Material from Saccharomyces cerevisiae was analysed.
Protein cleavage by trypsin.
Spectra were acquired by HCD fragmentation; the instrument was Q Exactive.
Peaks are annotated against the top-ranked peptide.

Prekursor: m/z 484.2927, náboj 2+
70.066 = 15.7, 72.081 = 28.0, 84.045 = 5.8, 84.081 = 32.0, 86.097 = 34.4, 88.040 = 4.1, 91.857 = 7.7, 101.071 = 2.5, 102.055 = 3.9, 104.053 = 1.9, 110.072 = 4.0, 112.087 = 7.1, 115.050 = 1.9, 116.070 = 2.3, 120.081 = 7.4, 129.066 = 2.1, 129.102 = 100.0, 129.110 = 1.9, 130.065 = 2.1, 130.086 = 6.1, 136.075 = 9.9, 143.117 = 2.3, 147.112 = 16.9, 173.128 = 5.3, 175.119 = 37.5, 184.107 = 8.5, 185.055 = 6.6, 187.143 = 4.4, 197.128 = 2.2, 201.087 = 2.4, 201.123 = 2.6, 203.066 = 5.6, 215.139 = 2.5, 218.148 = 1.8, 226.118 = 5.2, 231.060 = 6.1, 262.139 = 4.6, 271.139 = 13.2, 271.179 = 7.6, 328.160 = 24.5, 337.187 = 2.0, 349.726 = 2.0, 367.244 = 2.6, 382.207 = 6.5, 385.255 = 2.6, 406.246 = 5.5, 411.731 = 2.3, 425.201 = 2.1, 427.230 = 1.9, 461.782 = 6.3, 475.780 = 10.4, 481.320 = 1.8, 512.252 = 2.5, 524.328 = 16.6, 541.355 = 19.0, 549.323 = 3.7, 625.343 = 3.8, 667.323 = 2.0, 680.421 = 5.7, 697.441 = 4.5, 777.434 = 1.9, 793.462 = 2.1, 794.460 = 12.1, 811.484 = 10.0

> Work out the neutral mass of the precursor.
966.571 Da, where the mass equals 2 times (m/z − 1.00728).

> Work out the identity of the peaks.
175.119,y1 +R
541.355,y4 +PLR
271.179,y4++
697.441,y6 +GV
811.484,y7 +N
406.246,y7++
271.139,b2 +[+57.0215]-VN
328.160,b3 +G
427.230,b4 +V
793.462,b7 +PLR
524.328,y4-NH3
680.421,y6-NH3
794.460,y7-NH3
129.102,a1
475.780,prec-NH3++
197.128,int(VP)
367.244,int(PLR)
70.066,immonium P
72.081,immonium V
86.097,immonium L/I
112.087,immonium R-NH3

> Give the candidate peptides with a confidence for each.
[+57.0215]-VNGVPLRR [0.90]

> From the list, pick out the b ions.
b2, b3, b4 and b7.

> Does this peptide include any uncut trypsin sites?
1, namely after R7.

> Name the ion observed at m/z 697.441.
That peak, m/z 697.441, is y6: the last 6 residues (GVPLRR), charge 1+.